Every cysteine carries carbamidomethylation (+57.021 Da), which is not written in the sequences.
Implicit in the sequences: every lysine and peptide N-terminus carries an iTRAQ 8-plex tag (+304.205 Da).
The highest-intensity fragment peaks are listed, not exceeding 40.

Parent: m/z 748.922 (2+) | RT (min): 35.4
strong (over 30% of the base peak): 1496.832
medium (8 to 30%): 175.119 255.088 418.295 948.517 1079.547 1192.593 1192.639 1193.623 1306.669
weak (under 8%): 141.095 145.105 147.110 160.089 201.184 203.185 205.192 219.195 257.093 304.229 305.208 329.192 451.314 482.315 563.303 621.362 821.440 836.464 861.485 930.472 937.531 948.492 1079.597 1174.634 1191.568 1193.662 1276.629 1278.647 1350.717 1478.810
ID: LMSNALSTVTR (prob. 99%)
Mods: only the fixed ones
Elemental formula: C56[13C]7H113N18[15N]O20S
Calculated monoisotopic mass: 1495.8335 Da
Matched intensity: 47%
Bonds covered: 5 of 10
Taxon: Mus musculus
Order not shown by the fragments: N4-A5, L6-T10
Identified fragments:
y1	175.12
b1	418.30
b5	821.44
y8	861.49
y9	948.52
y10	1079.55
precursor	1496.83

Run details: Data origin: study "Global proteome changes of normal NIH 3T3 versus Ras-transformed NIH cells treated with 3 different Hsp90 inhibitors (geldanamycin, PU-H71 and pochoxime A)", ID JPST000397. Taxon: Mus musculus. Conditions of this sample: material: cultured fibroblast cells; time: 24 h treatment; medium: DMEM with 10% fetal bovine serum; mixed in run: normal NIH-3T3 and Ras-transformed NIH-3T3 cells treated with vehicle (DMSO), geldanamycin, PU-H71 or pochoxime A. Peptides were generated by digestion with trypsin. Instrument: TripleTOF 5600.